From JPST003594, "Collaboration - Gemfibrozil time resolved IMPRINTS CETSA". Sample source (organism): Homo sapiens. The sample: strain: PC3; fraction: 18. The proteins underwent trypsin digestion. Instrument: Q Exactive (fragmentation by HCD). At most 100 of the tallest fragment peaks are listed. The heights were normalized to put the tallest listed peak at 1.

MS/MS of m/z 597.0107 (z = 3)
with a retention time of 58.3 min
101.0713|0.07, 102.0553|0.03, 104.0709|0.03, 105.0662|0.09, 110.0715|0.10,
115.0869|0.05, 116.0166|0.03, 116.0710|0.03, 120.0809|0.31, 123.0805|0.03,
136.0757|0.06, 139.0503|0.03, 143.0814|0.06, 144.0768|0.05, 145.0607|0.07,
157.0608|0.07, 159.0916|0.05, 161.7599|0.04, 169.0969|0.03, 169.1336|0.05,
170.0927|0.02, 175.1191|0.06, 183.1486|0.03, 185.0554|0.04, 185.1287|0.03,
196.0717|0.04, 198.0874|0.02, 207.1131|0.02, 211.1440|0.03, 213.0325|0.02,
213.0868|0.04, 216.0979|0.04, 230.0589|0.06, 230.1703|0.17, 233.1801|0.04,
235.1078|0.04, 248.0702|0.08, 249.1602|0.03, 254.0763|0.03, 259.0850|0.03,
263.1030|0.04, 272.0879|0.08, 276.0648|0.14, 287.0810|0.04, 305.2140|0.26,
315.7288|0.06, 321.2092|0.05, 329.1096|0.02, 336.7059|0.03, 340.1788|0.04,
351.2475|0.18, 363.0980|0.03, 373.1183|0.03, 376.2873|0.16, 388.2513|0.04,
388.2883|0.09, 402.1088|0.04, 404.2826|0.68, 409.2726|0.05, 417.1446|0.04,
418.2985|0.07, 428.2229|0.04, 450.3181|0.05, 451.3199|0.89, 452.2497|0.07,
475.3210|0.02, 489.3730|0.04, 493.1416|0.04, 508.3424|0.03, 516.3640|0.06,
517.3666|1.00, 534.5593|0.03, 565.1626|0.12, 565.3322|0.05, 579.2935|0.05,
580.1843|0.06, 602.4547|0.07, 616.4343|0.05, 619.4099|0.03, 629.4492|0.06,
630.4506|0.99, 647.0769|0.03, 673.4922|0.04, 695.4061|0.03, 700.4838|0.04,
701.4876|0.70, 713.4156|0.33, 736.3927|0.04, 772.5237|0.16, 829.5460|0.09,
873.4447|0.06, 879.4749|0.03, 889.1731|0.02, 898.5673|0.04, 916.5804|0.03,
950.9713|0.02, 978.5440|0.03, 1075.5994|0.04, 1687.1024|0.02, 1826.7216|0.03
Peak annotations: [(451.3199, "y1 +K(tmtpro)"), (713.4156, "y3 +DF"), (873.4447, "y4 +C(cam)"), (404.2826, "b1 +(tmtpro)-V"), (517.3666, "b2 +L"), (630.4506, "b3 +L"), (701.4876, "b4 +A"), (772.5237, "b5 +A"), (829.5460, "b6 +G"), (916.5804, "b7 +S"), (695.4061, "y3-H2O"), (428.2229, "y4-H2O^2"), (898.5673, "b7-H2O"), (376.2873, "a1"), (489.3730, "a2"), (602.4547, "a3"), (673.4922, "a4"), (115.0869, "internal AA-CO"), (143.0814, "internal AA"), (145.0607, "internal GS"), (185.1287, "internal LA"), (198.0874, "internal AGS-H2O"), (216.0979, "internal AGS"), (230.0589, "internal SC(cam)-H2O"), (235.1078, "internal DF-CO"), (248.0702, "internal SC(cam)"), (263.1030, "internal DF"), (276.0648, "internal C(cam)D"), (363.0980, "internal SC(cam)D"), (120.0809, "F immonium"), (305.2140, "cleaved tag")]
Interpretation: (tmtpro)-VLLAAGSC(cam)DFK(tmtpro) (confident)
PTMs: a TMTpro tag on the N-terminus, carbamidomethylation on C8 and a TMTpro tag on K11
Share of listed intensity explained: 67%
Backbone bonds with an ion: 9 of 10
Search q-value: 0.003
Measured neutral mass: 1788.010 Da
Termini: one end was not made by the enzyme